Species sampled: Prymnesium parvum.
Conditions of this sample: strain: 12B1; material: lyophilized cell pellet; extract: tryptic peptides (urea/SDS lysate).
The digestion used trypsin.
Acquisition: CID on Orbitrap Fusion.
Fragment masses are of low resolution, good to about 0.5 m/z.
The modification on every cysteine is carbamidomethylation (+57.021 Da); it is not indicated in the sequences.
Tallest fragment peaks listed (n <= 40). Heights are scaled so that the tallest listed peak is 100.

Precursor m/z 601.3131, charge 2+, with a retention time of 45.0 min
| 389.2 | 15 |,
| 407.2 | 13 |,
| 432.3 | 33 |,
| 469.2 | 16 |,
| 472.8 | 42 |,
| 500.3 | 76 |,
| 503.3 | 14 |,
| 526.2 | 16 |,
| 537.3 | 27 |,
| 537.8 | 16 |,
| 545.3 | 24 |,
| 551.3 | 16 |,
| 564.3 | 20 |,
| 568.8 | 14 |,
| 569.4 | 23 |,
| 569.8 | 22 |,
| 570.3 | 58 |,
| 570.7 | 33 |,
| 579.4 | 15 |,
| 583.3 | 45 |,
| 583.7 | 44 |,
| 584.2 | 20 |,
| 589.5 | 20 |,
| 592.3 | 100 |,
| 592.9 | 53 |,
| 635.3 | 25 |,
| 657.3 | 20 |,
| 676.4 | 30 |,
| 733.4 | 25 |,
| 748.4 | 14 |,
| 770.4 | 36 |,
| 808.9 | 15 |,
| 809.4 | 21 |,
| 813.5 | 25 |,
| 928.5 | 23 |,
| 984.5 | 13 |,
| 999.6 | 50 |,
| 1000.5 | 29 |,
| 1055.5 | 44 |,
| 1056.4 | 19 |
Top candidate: TTADHMITLAK, probability 0.99
Modifications: none | Calculated monoisotopic mass: 1200.6173 Da | Precursor mass error: -4.7 ppm | From protein: Large ribosomal subunit protein bL17c (AB1Y20_016453, A0AB34IF81) | Organism: Prymnesium parvum | Measured neutral mass: 1200.612 Da | Residues the ladder does not order: T8-L9
Annotation:
- b4+, 389.2
- y7++, 407.2
- y4+, 432.3
- y9++, 500.3
- b5+, 526.2
- y5+, 545.3
- p-H2O++, 592.3
- b6+, 657.3
- y6+, 676.4
- b7+, 770.4
- y7+, 813.5
- y8+, 928.5
- b9+, 984.5
- y9+, 999.6
- y9+ M+1, 1000.5
- b10+, 1055.5
- b10+ M+1, 1056.4